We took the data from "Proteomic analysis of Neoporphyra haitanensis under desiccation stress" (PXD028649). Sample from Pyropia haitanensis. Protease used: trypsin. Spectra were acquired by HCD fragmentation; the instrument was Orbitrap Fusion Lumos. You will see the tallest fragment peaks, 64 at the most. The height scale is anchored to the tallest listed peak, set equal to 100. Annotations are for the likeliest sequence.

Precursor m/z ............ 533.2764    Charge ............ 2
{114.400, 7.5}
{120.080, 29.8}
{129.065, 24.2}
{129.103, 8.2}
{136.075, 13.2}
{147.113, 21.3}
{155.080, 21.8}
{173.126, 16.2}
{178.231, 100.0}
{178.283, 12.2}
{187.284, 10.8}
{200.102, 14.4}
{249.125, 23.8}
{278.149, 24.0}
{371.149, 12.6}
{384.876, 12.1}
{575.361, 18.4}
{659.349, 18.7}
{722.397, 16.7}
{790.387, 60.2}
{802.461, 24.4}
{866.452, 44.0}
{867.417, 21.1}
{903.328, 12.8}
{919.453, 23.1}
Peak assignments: 147.113 [y1 +K]; 278.149 [y2 +M]; 575.361 [y5 +IAL]; 722.397 [y6 +M(ox)]; 866.452 [y8 +GS]; 129.065 [b2 +AG]; 200.102 [b3 +A]; 919.453 [b10]; 129.103 [y1-H2O]
Suggested sequence: AGAGSM(ox)IALMK
ID confidence: strong
Modified residues: oxidation on M6; Molecular formula: C44H80N12O14S2; Calculated mass: 1064.5358 Da; Precursor mass error: +2.3 ppm; Explained intensity: 33%; Protein match: Uncharacterized protein (I4F81_008087, A0ACC3C6Y4); Location: 407-417